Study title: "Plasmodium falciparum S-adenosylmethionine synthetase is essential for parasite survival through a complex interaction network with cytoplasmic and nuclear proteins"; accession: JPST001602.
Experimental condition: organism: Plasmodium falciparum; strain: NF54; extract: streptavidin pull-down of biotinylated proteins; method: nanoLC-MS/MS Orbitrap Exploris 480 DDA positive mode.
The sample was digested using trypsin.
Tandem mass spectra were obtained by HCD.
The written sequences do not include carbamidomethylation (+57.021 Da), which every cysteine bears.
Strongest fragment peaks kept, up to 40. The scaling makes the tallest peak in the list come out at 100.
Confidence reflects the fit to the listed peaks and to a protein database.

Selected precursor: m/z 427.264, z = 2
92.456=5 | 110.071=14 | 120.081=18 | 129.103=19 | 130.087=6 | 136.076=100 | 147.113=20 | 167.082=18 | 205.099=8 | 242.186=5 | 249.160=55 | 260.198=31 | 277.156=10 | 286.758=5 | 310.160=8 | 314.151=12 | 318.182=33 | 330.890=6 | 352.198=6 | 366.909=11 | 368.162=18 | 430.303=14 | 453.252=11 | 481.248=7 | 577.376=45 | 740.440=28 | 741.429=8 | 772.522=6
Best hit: LYFGIIK (0.99)
Mods: none
Elemental formula: C44H68N8O9
Bond coverage: 6 of 6
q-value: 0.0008
Measured neutral mass: 852.513 Da
Order not fixed by the main ion series: none
Marked peaks:
- F immonium, 120.081
- y1-18, 129.103
- y1-17, 130.087
- Y immonium, 136.076
- y1, 147.113
- internal-FG, 205.099
- y2-18, 242.186
- a2, 249.160
- y2, 260.198
- b2, 277.156
- internal-FGI, 318.182
- internal-YFG, 368.162
- y4, 430.303
- a4, 453.252
- b4, 481.248
- y5, 577.376
- y6, 740.440